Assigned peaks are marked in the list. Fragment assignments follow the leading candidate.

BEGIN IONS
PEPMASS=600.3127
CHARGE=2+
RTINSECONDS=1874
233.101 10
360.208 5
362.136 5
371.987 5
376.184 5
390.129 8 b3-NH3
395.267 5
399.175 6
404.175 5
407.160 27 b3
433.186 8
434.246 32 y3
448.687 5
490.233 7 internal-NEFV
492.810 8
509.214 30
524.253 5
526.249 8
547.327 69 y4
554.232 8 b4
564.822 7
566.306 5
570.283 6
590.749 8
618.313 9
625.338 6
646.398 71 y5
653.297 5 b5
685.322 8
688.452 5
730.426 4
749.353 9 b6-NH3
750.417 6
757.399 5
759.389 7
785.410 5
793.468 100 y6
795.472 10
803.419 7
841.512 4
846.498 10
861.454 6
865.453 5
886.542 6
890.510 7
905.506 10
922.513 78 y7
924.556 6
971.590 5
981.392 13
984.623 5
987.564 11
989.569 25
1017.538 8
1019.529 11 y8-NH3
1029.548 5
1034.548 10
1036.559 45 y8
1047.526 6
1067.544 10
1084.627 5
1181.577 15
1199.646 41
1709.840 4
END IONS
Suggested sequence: YNEFVLC(pam)LK
Probability correct: 75%
Also possible: -
Neutral mass: 1198.611 Da

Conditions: Species: Phytophthora nicotianae. Sample conditions: material: zoospore flagella membrane fraction; time: zoospore stage; medium: V8 liquid medium, then 2% water agar for 7 days, zoospores released in water; extract: membrane-enriched (Mem-PER), SDS-PAGE gel band in-gel tryptic digest. Enzyme: trypsin. Acquisition was done on timsTOF Pro.